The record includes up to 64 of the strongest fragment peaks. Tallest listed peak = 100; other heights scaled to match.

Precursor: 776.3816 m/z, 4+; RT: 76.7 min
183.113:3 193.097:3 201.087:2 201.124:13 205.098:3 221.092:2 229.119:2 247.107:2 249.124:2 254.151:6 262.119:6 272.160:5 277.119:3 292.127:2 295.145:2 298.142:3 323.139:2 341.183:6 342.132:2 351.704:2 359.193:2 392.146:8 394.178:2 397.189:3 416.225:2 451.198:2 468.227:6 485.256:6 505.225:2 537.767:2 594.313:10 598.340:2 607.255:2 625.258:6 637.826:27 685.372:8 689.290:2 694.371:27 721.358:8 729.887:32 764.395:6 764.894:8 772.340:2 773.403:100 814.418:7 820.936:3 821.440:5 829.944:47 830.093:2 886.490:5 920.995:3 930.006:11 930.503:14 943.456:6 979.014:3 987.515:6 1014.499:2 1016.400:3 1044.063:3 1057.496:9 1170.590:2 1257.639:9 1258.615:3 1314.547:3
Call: GFGYAEFEDLDSLLSALSLNEESLGNRR
Confidence: confident, 99%
PTMs: none
Elemental formula: C135H208N36O48
Theoretical neutral mass: 3101.4942 Da
Matched intensity: 88%
From protein: Eukaryotic translation initiation factor 4B (EIF4B, P23588)
Species: Homo sapiens
Neutral mass: 3101.497 Da
Identified fragments: 183.11 = internal SL-H2O; 193.10 = internal GY-CO; 201.09 = internal AE; 201.12 = internal SL; 205.10 = b2; 221.09 = internal GY; 229.12 = internal DL; 249.12 = internal EF-CO; 254.15 = internal LSA-H2O; 262.12 = b3; 272.16 = internal LSA; 277.12 = internal EF; 292.13 = internal GYA; 351.70 = y6++; 359.19 = internal SALS; 392.15 = internal FED; 416.23 = y7++; 485.26 = y4-NH3; 537.77 = y9++; 594.31 = y10++; 598.34 = y5-NH3; 607.26 = b6-H2O; 625.26 = b6; 637.83 = y11++; 685.37 = y6-NH3; 694.37 = y12++; 729.89 = y13++; 764.40 = y14-H2O++; 764.89 = y14-NH3++; 772.34 = b7; 773.40 = y14++; 814.42 = y7-NH3; 820.94 = y15-H2O++; 821.44 = y15-NH3++; 829.94 = y15++; 886.49 = y16++; 921.00 = y17-H2O++; 930.01 = y17++; 930.50 = y17++ isotope; 943.46 = y8-NH3; 979.01 = y18-NH3++; 987.52 = y18++; 1016.40 = b9; 1044.06 = y19++; 1057.50 = y9-NH3; 1170.59 = y10-NH3

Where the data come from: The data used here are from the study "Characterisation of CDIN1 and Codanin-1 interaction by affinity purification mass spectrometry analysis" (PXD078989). The sample comes from Homo sapiens. Recorded for this sample: strain: HUDEP-2. Proteolysis was carried out with trypsin. Measured on Q Exactive (HCD).